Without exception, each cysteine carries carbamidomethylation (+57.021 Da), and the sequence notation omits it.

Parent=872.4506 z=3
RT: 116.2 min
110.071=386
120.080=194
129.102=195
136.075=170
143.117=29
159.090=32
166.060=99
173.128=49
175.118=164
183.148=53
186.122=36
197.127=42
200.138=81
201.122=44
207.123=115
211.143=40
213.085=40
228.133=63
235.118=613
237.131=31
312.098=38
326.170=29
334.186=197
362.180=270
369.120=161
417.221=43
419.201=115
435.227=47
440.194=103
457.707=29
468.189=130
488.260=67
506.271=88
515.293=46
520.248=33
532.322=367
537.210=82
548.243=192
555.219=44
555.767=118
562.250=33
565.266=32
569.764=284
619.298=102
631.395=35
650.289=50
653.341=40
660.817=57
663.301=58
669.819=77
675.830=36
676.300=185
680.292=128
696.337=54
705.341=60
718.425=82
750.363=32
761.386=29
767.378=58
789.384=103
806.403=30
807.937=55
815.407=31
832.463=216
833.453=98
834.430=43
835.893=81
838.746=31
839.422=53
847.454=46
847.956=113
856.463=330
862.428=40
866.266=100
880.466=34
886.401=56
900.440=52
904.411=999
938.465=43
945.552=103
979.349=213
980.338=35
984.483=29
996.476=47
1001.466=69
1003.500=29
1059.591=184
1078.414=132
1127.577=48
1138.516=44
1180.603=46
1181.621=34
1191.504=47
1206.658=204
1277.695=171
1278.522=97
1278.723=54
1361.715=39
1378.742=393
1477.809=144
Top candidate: [Gln->pyro-Glu]-QIHGEQLDPHVTAFNLNSVPFIR
Assignment confidence: 99%
Also possible: -
Chemical formula: C119H179N33O34
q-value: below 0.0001
Residues the ladder does not order: Q1-H3, P20-I22
Fragment annotation:
175.118	y1 +R
532.322	y4 +PFI
631.395	y5 +V
718.425	y6 +S
832.463	y7 +N
945.552	y8 +L
1059.591	y9 +N
1206.658	y10 +F
1277.695	y11 +A
1378.742	y12 +T
1477.809	y13 +V
807.937	y14++ +H
856.463	y15++ +P
1127.577	y20++
362.180	b3 +[Gln->pyro-Glu]-QIH
419.201	b4 +G
548.243	b5 +E
676.300	b6 +Q
789.384	b7 +L
904.411	b8 +D
1001.466	b9 +P
1138.516	b10 +H
569.764	b10++
619.298	b11++ +V
669.819	b12++ +T
705.341	b13++ +A
835.893	b15++ +FN
515.293	y4-NH3
1361.715	y12-NH3
847.454	y15-H2O++
847.956	y15-NH3++
886.401	b8-H2O
660.817	b12-H2O++
696.337	b13-H2O++
197.127	a2
334.186	a3
520.248	a5
761.386	a7
173.128	int VT-CO
200.138	int NL-CO
201.122	int VT
207.123	int PH-CO
213.085	int DP
228.133	int NL
235.118	int PH
237.131	int HV
326.170	int LDP
506.271	int PHVTA
653.341	int PHVTAF
110.071	H immonium
120.080	F immonium

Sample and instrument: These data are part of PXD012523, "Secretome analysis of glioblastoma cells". Species sampled: Homo sapiens. Experimental condition: strain: LN308 glioblastoma cell line; material: conditioned medium (secretome); medium: serum-free DMEM; extract: ethanol-precipitated proteins, tryptic digest. The proteins were cleaved with trypsin. The instrument was Q Exactive, and the fragmentation method was HCD.